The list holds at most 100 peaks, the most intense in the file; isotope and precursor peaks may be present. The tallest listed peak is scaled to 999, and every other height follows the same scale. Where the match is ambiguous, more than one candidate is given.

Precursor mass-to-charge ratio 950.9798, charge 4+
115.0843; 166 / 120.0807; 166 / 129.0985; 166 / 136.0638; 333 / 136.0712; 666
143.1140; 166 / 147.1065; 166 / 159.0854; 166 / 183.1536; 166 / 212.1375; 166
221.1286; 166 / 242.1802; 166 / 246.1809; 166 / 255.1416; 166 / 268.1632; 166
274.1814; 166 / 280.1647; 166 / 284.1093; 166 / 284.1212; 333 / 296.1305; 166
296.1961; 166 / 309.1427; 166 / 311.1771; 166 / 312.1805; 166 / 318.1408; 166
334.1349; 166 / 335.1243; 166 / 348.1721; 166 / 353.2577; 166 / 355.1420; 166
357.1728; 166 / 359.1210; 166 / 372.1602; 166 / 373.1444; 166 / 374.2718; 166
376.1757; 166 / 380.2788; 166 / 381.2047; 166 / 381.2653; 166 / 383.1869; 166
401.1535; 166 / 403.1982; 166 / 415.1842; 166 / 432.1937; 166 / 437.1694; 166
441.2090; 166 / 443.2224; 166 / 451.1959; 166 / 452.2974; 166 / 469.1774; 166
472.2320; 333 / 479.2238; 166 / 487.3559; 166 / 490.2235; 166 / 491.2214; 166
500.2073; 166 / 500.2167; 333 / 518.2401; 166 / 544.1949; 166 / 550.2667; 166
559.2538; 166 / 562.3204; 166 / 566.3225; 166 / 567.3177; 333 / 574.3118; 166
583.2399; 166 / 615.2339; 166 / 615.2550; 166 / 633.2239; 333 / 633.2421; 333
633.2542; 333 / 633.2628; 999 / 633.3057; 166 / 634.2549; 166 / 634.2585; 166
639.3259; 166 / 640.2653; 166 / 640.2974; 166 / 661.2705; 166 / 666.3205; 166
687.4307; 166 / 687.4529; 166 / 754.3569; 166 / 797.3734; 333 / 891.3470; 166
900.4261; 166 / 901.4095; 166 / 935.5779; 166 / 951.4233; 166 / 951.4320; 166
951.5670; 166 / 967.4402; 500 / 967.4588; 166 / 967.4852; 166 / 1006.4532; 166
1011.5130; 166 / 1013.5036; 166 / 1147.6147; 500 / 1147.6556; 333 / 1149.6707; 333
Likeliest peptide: VNGGPAGEGLDPLYPGESFDPLGLADDPDTFAELKVK, 60%
Fragment assignments: b11 = 967.4402, y10 = 1147.6147, Imm-F = 120.0807, y2 = 246.1809, y3 = 374.2718, b6-NH3 = 479.2238, y4 = 487.3559, y10²⁺ = 574.3118, y6 = 687.4307

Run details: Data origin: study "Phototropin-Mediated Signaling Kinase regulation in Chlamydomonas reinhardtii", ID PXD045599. Taxonomy: Chlamydomonas reinhardtii. The digestion used trypsin. Recorded on TripleTOF 5600.